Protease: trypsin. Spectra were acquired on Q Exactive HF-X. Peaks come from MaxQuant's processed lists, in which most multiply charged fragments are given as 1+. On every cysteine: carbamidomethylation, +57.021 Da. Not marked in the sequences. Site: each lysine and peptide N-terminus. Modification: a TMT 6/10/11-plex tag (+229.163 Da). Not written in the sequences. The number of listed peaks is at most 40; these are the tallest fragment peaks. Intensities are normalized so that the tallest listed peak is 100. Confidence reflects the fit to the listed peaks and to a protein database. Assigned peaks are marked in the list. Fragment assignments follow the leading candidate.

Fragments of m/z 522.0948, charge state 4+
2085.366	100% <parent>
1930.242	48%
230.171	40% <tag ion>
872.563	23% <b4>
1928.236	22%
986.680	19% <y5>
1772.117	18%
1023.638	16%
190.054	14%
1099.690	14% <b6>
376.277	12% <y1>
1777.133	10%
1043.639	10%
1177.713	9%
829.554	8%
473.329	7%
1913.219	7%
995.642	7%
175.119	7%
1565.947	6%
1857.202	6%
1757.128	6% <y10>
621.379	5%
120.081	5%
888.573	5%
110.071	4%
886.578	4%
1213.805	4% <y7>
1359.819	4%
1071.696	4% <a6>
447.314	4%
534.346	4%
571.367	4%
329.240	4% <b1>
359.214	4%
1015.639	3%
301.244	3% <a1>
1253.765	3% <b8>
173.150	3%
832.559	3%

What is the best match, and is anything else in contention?
* VAKDLNPGVKK [0.99]

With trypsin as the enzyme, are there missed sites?
2 left uncut: after K3 and K10.

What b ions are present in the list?
b1, b4, b6 and b8.

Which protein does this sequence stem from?
LIM and cysteine-rich domains protein 1 (LMCD1, Q9NZU5), residues 4 to 14.